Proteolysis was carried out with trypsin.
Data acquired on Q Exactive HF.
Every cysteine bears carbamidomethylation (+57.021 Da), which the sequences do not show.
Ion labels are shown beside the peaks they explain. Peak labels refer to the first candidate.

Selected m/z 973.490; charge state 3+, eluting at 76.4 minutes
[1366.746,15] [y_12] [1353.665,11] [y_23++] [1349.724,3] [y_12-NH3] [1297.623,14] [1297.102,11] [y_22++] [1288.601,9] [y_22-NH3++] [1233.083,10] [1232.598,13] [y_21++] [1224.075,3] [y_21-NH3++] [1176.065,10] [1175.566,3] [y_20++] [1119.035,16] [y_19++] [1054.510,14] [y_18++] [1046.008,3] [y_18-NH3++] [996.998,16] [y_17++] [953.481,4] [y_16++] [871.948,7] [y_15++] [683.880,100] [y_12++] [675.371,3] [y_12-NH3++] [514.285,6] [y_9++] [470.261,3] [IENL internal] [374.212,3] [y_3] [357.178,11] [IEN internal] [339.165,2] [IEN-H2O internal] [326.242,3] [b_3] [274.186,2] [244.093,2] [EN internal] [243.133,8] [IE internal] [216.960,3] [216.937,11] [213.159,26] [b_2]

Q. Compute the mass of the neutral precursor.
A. That works out to 2917.448 Da: (m/z − 1.00728) × 3.

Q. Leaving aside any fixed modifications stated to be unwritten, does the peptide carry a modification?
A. No, nothing to report.

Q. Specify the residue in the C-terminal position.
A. Arginine, written R.

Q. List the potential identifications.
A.
#1 LVIENLEDSYNFDPKNPTLRGEQAR | almost certain, 99%

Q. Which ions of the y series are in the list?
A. y3, y9, y12, y15, y16, y17, y18, y19, y20, y21, y22 and y23.

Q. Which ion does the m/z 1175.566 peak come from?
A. The ion at m/z 1175.566 is y_20++, corresponding to the last 20 residues (LEDSYNFDPKNPTLRGEQAR), charge 2+.